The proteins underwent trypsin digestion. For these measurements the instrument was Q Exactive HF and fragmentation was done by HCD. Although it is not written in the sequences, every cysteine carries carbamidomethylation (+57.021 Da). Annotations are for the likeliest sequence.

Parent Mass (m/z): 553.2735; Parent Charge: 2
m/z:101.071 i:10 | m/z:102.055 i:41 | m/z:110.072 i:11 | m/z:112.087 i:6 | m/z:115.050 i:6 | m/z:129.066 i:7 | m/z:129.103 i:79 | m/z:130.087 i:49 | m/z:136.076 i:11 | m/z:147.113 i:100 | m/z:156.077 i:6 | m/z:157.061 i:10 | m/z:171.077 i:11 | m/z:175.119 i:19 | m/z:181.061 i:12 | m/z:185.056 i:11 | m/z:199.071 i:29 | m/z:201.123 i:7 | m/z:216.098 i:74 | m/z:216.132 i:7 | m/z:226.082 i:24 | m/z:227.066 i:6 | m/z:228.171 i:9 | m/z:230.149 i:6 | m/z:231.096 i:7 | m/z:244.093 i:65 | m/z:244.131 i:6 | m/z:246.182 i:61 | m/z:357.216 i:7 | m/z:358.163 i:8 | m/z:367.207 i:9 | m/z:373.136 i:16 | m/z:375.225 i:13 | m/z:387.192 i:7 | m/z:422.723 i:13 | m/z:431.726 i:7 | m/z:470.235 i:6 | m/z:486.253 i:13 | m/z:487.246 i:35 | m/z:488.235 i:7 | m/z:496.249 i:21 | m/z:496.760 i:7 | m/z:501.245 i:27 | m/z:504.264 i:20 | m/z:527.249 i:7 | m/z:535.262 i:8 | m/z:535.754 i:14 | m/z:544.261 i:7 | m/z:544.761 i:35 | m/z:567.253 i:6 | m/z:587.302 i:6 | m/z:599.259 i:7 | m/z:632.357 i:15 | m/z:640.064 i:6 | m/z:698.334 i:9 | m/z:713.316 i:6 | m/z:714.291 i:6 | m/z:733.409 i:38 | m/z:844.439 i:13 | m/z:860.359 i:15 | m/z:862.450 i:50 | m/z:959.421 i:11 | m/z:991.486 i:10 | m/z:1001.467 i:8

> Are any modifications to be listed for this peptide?
No modifications to list.

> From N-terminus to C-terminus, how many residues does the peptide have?
9 amino acid residues.

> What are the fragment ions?
  147.113 y1
  246.182 y2
  375.225 y3
  504.264 y4
  632.357 y5
  733.409 y6
  367.207 y6^2+
  862.450 y7
  431.726 y7^2+
  991.486 y8
  496.249 y8^2+
  244.093 b2
  373.136 b3
  860.359 b7
  959.421 b8
  129.103 y1-H2O
  130.087 y1-NH3
  228.171 y2-H2O
  357.216 y3-H2O
  486.253 y4-H2O
  487.246 y4-NH3
  844.439 y7-H2O
  422.723 y7-H2O^2+
  226.082 b2-H2O
  227.066 b2-NH3
  713.316 b6-H2O
  714.291 b6-NH3
  216.098 a2
  544.261 prec-H2O^2+
  544.761 prec-NH3^2+
  230.149 int. TK
  231.096 int. ET
  488.235 int. EETK
  102.055 imm. E

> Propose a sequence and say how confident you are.
NEETKEEVK (prob. 99%)

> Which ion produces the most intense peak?
The peak at m/z 147.113 is the ion y1, which here means the last residue (K), charge 1+.

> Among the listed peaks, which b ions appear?
b2, b3, b7 and b8.